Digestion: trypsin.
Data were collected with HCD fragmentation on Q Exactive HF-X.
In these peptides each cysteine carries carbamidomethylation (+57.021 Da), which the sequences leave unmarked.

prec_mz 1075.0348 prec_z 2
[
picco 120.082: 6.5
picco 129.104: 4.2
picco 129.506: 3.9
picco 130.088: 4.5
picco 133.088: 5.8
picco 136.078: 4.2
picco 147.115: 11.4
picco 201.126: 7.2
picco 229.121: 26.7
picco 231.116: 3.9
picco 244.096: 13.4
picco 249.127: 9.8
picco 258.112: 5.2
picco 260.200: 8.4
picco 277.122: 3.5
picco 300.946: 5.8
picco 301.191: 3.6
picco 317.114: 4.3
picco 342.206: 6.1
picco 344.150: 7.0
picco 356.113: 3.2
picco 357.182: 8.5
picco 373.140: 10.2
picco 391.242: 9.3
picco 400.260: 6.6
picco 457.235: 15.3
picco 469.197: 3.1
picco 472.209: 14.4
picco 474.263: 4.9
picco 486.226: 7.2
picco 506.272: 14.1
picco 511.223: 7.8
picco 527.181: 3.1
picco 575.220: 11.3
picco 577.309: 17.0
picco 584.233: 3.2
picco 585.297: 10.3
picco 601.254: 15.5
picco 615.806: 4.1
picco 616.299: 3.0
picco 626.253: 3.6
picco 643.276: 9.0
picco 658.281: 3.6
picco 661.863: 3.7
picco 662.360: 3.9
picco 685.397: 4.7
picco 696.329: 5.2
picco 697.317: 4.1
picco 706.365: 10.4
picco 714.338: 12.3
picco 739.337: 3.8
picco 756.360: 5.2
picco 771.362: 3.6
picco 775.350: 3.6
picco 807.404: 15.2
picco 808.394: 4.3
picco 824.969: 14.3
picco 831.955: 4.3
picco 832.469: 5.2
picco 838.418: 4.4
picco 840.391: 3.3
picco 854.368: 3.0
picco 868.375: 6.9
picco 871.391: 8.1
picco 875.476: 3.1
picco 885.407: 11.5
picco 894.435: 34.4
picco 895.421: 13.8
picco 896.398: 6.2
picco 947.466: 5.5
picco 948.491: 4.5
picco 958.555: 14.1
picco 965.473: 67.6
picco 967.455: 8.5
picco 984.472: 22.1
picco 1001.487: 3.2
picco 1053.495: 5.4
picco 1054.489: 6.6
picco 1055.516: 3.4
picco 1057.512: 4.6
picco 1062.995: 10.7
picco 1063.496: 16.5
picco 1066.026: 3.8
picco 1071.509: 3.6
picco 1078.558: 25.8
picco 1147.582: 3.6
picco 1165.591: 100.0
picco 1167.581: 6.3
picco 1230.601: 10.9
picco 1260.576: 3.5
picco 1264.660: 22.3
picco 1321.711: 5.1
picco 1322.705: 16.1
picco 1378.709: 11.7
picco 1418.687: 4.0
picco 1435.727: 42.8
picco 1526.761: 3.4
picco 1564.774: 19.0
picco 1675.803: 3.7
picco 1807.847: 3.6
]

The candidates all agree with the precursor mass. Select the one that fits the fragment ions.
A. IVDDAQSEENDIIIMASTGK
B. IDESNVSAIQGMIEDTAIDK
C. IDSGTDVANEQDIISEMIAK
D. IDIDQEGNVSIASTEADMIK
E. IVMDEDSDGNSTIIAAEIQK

Option D: IDIDQEGNVSIASTEADMIK. A count of matched b and y ions gives 1 for A, 3 for B, 5 for C, 24 for D and 1 for E.

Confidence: secure
Marked peaks:
  129.104 y1-H2O
  130.088 y1-NH3
  147.115 y1
  201.126 a2
  229.121 b2
  244.096 internal DQ
  258.112 internal QE
  260.200 y2
  342.206 b3
  344.150 internal DID
  357.182 internal IDQ
  373.140 internal DQE
  391.242 y3
  457.235 b4
  472.209 internal DIDQ
  486.226 internal IDQE
  506.272 y4
  577.309 y5
  585.297 b5
  696.329 b6-H2O
  697.317 b6-NH3
  714.338 b6
  771.362 b7
  807.404 y7
  868.375 b8-NH3
  885.407 b8
  894.435 y8
  895.421 y17-H2O^2
  947.466 y9-H2O
  965.473 y9
  967.455 b9-NH3
  984.472 b9
  1053.495 b10-H2O
  1054.489 b10-NH3
  1066.026 prec-H2O^2
  1071.509 b10
  1078.558 y10
  1147.582 y11-H2O
  1165.591 y11
  1264.660 y12
  1378.709 y13
  1435.727 y14
  1564.774 y15
  1675.803 y16-NH3
  1807.847 y17